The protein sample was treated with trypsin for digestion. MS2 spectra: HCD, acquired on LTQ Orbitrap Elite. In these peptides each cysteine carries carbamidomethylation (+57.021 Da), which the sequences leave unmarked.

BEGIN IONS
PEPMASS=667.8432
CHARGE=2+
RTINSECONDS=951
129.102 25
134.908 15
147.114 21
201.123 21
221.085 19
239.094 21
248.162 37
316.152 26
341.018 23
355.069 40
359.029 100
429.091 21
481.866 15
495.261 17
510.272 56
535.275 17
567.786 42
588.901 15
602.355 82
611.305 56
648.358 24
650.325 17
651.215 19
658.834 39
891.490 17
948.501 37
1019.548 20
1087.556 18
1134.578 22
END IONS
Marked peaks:
m/z 129.10: y1-H2O
m/z 147.11: y1
m/z 201.12: b2
m/z 248.16: y2
m/z 316.15: b3
m/z 510.27: y10^2+
m/z 535.28: y5
m/z 567.79: y11^2+
m/z 611.31: y12^2+
m/z 648.36: y6
m/z 658.83: precursor-H2O^2+
m/z 891.49: y8
m/z 948.50: y9
m/z 1019.55: y10
m/z 1134.58: y11
Top candidate: LSDAGDKIASQ[Deamidated]TK 0.50; alternatively LSDAGDKLASQ[Deamidated]TK 0.50
Observed mass: 1333.672 Da